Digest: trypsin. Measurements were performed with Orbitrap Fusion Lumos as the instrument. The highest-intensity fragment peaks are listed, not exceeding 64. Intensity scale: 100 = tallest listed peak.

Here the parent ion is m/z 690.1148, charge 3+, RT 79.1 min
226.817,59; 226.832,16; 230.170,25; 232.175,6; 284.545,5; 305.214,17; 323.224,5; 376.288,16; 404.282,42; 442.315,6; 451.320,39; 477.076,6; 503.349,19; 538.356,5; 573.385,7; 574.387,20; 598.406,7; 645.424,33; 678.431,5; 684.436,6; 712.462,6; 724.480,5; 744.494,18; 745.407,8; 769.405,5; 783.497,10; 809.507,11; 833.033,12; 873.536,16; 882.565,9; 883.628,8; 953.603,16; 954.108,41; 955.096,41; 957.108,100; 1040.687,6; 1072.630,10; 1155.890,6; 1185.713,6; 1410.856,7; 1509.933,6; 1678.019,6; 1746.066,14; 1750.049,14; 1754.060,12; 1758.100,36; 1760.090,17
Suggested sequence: [TMTpro]-VVAAVEAQLK[TMTpro]K[TMTpro]
Conf.: 0.99
Modified residues: a TMTpro tag on the N-terminus, a TMTpro tag on K10 and a TMTpro tag on K11
Monoisotopic mass: 2067.3237 Da
Bonds covered: 9 of 10
Measured neutral mass: 2067.323 Da
Labelled peaks: 451.320 is y1 | 883.628 is y2 | 442.315 is y2^2 | 598.406 is y5^2 | 712.462 is y7^2 | 783.497 is y9^2 | 833.033 is y10^2 | 404.282 is b1 | 503.349 is b2 | 574.387 is b3 | 645.424 is b4 | 744.494 is b5 | 873.536 is b6 | 1072.630 is b8 | 1185.713 is b9 | 809.507 is b10^2 | 376.288 is a1 | 684.436 is precursor-NH3^3 | 305.214 is tag ion